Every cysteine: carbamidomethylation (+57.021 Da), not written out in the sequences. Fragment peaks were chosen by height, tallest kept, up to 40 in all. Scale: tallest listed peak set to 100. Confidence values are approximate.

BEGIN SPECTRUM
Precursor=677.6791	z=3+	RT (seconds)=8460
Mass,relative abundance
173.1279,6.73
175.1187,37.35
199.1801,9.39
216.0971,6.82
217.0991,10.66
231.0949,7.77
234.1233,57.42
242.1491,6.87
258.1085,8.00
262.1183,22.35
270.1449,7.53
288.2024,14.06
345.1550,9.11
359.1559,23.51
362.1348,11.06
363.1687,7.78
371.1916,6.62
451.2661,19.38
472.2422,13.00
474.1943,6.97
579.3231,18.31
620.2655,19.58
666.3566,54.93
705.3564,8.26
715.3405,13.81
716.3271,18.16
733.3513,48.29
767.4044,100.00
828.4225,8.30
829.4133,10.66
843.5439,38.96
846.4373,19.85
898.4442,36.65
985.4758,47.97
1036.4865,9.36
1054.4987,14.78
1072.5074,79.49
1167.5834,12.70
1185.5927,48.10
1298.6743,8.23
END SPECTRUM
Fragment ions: 175.1187 [y(1)], 216.0971 [int(SQ)], 231.0949 [int(TE)], 234.1233 [a(2)], 242.1491 [int(QL)], 258.1085 [int(EQ)], 262.1183 [b(2)], 288.2024 [y(2)], 345.1550 [b(3)-H2O], 359.1559 [int(TEQ)], 363.1687 [b(3)], 371.1916 [int(EQL)], 451.2661 [y(3)], 472.2422 [int(TEQL)], 474.1943 [b(4)-H2O], 579.3231 [y(4)], 620.2655 [b(5)], 666.3566 [y(5)], 705.3564 [a(6)], 715.3405 [b(6)-H2O], 716.3271 [b(6)-NH3], 733.3513 [b(6)], 767.4044 [y(6)], 828.4225 [b(7)-H2O], 829.4133 [b(7)-NH3], 846.4373 [b(7)], 898.4442 [y(7)], 985.4758 [y(8)], 1054.4987 [y(9)-H2O], 1072.5074 [y(9)], 1167.5834 [y(10)-H2O], 1185.5927 [y(10)], 1298.6743 [y(11)]
Sequence: NFTEQLILSSMTSQYLR
Estimated confidence: confident, 99%
Lower-ranked matches: none close
PTMs: none
Error: +0.6 ppm
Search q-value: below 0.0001
Protein match: Substrate-binding region of ABC-type glycine betaine transport system: QATfamily (Rmet_0800, Q1LQ90)
Position in protein: 53-69
Observed mass: 2030.015 Da
Order taken from the database: N1-F2, E4-Q5

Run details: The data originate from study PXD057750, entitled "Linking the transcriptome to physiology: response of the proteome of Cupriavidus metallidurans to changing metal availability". The biological source of the sample is Cupriavidus metallidurans CH34. Recorded for this sample: medium: Tris-buffered mineral salt medium with sodium gluconate. The digest was prepared with trypsin. Fragment spectra were generated by HCD and measured on Orbitrap Exploris 480.